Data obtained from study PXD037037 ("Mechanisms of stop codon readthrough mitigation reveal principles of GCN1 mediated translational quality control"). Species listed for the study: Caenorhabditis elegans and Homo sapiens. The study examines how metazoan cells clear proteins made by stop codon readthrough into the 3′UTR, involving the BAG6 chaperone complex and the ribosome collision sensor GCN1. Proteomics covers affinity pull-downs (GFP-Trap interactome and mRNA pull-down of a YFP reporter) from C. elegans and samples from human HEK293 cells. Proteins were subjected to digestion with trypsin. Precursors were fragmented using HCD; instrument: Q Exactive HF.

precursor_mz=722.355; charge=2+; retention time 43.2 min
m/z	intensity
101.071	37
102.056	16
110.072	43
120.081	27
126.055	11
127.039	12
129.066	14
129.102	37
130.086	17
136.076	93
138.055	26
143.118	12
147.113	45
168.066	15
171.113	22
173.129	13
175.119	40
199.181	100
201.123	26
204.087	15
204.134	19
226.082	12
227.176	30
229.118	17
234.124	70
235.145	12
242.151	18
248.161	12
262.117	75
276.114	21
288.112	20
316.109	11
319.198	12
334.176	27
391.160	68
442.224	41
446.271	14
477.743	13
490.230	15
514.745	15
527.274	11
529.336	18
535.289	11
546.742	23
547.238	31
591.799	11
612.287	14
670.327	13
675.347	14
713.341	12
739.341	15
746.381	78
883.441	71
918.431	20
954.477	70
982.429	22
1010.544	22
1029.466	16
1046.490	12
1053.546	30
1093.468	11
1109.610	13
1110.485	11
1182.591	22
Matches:
1. NFEVAHGNEATVR [very high, 99%]
Elemental formula: C61H94N20O21
Monoisotopic mass: 1442.6902 Da
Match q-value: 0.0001
Residues the ladder does not order: N1-F2, G7-E9, A10-V12
Marked peaks: 746.38 -> y7; 262.12 -> b2; 883.44 -> y8; 234.12 -> a2; 954.48 -> y9; 391.16 -> b3; 110.07 -> immonium H; 442.22 -> y8(2+); 175.12 -> y1; 1053.55 -> y10; 120.08 -> immonium F; 201.12 -> int(TV); 1182.59 -> y11; 171.11 -> int(VA); 229.12 -> int(EV); 102.06 -> immonium E; 490.23 -> b4; 446.27 -> y4; 477.74 -> y9(2+); 173.13 -> int(TV-CO); 143.12 -> int(VA-CO); 591.80 -> y11(2+); 527.27 -> y10(2+)